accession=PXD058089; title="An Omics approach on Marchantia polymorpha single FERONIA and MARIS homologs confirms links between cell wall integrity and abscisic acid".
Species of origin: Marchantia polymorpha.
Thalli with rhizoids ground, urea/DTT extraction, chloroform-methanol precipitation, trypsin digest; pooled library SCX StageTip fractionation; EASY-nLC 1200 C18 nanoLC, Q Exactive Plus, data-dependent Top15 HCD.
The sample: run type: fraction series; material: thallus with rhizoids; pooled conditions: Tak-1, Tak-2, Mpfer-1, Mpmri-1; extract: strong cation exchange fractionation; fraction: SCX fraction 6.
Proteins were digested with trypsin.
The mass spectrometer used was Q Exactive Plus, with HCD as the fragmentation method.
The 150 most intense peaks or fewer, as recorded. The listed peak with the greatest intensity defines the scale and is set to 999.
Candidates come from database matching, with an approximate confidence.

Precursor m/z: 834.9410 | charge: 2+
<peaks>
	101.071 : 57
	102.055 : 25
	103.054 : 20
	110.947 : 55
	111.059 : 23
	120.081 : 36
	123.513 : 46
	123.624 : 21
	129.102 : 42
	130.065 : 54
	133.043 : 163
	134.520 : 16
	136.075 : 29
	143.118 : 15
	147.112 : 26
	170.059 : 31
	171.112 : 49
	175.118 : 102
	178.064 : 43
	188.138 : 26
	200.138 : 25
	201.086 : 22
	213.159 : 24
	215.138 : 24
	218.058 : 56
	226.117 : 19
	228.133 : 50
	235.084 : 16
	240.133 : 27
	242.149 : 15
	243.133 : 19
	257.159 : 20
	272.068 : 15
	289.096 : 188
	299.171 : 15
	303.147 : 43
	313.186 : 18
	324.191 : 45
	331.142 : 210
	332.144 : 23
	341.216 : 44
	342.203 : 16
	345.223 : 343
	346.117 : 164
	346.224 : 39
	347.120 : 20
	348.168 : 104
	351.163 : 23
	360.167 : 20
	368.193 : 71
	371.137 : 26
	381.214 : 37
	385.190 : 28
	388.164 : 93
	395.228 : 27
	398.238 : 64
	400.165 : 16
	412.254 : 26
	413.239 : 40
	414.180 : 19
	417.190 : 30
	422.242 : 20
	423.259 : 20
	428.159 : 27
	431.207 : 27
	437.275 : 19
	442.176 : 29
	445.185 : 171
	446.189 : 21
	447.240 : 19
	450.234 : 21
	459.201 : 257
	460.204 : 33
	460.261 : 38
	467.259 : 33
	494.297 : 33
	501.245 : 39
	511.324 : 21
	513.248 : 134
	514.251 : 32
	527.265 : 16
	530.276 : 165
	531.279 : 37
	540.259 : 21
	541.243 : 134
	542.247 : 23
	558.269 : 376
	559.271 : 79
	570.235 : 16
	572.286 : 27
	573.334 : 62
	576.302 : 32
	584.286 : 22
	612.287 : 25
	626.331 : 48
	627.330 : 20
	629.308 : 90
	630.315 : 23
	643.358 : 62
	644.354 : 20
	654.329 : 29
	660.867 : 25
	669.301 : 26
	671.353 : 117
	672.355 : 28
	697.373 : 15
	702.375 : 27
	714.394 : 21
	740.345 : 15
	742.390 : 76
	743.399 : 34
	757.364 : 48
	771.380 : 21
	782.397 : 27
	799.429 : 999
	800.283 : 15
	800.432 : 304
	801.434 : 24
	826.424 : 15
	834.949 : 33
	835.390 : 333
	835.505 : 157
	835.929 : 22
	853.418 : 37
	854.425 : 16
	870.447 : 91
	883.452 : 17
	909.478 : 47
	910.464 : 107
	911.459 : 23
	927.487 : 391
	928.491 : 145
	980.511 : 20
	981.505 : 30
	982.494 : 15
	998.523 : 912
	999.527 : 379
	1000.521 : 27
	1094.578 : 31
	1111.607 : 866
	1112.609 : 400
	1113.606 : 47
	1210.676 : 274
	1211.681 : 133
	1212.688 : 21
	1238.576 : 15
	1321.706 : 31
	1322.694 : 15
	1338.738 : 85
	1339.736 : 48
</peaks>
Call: LGC[+57.0215]QVIAQPELDGLR
Chance of being right: 99%
Other candidates: -
Precursor mass error: +0.6 ppm; Share of listed intensity explained: 77%; Observed mass: 1667.867 Da
Annotated peaks:
799.429 → y7+
998.523 → y9+
1111.607 → y10+
1112.609 → y10+ M+1
927.487 → y8+
999.527 → y9+ M+1
558.269 → b5+
345.223 → y3+
800.432 → y7+ M+1
1210.676 → y11+
459.201 → b4+
331.142 → b3+
289.096 → int C[+57.0215]Q
445.185 → int GC[+57.0215]QV
530.276 → a5+
346.117 → int GC[+57.0215]Q
133.043 → imm. C(cam)
928.491 → y8+ M+1
541.243 → b5-NH3+
1211.681 → y11+ M+1
671.353 → b6+
910.464 → y8-NH3+
175.118 → y1+
388.164 → int C[+57.0215]QV
870.447 → b8+
1338.738 → y12+
559.271 → b5+ M+1
742.390 → b7+
643.358 → a6+
573.334 → y5+
101.071 → imm. Q
218.058 → int GC[+57.0215]
228.133 → int QV
171.112 → b2+
1339.736 → y12+ M+1
909.478 → y8-H2O+
1113.606 → y10+ M+2
341.216 → int QVI
303.147 → a3+
501.245 → int C[+57.0215]QVI
346.224 → y3+ M+1
531.279 → a5+ M+1
853.418 → b8-NH3+
743.399 → b7+ M+1
460.204 → b4+ M+1
1321.706 → y12-NH3+
1094.578 → y10-NH3+
981.505 → y9-NH3+
654.329 → b6-NH3+
442.176 → b4-NH3+
672.355 → b6+ M+1
782.397 → y7-NH3+
431.207 → a4+
702.375 → y6+
412.254 → int QVIA
102.055 → imm. E
660.867 → y12-H2O++
200.138 → int QV-CO
215.138 → int EL-CO
213.159 → int VI
801.434 → y7+ M+2
332.144 → b3+ M+1
542.247 → b5-NH3+ M+1
446.189 → int GC[+57.0215]QV M+1
540.259 → b5-H2O+
714.394 → a7+
1212.688 → y11+ M+2
347.120 → int GC[+57.0215]Q M+1
980.511 → y9-H2O+
226.117 → int QP
243.133 → int EL
313.186 → int IAQ
854.425 → b8-NH3+ M+1
826.424 → precursor-NH3++
143.118 → a2+